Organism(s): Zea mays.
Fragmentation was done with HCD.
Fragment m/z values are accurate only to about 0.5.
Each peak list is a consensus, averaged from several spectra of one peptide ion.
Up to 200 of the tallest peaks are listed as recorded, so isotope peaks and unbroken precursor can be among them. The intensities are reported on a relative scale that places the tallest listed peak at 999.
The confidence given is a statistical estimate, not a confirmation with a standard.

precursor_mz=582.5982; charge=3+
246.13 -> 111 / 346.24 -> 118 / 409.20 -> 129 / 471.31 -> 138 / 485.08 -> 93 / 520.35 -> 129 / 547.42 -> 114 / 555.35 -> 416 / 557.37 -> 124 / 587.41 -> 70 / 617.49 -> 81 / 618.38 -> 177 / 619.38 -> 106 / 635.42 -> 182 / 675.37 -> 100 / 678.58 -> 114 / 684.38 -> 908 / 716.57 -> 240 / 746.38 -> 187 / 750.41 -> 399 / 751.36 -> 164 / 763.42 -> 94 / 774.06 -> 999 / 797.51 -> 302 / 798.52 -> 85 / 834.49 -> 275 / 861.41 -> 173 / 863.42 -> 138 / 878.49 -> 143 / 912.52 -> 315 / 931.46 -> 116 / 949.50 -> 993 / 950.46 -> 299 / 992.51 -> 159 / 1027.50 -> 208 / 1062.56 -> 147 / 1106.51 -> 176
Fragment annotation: 555.35: y4, 684.38: y5 +E, 797.51: y6 +L, 912.52: y7 +D, 1027.50: y8 +D, 716.57: y11 2+ +RFT, 774.06: y12 2+ +D, 471.31: b4, 618.38: b5 +F, 834.49: b7 +TD, 949.50: b8 +D, 1062.56: b9 +L, 931.46: b8-H2O, 587.41: b10-H2O 2+, 798.52: y6 isotope, 950.46: b8 isotope
Putative peptide: AQDRFTDDLENMYK
Chance of being right: 99%
Theoretical neutral mass: 1744.7726 Da; Explained intensity: 65%; Order not shown by the fragments: A1-Q2, N11-K14